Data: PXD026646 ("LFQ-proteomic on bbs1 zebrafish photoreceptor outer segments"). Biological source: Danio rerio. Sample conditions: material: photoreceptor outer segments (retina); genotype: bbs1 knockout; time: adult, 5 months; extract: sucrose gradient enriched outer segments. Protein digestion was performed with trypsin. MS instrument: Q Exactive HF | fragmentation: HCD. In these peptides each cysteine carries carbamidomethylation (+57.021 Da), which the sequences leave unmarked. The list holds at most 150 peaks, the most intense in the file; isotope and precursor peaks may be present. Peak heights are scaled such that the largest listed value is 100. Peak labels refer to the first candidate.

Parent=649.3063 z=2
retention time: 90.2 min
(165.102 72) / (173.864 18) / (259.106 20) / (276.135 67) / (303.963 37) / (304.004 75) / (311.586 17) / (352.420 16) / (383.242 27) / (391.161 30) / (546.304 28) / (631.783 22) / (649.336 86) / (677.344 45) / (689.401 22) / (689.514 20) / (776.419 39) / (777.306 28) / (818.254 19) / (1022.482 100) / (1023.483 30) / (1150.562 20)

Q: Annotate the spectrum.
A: 383.242 y3; 546.304 y4; 677.344 y5; 776.419 y6; 1022.482 y8; 276.135 b2; 391.161 b3; 259.106 b2-NH3; 1023.483 y8 isotope

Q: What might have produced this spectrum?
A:
* FQDMVMYHVK, probability 99%

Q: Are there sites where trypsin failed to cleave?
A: No.

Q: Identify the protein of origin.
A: Phosphodiesterase (pde6a, Q800E7), residues 451 to 460.

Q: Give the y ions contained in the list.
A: y3, y4, y5, y6 and y8.

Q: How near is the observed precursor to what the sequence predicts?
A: The theoretical m/z is 649.3070, which gives an error of -1.1 ppm.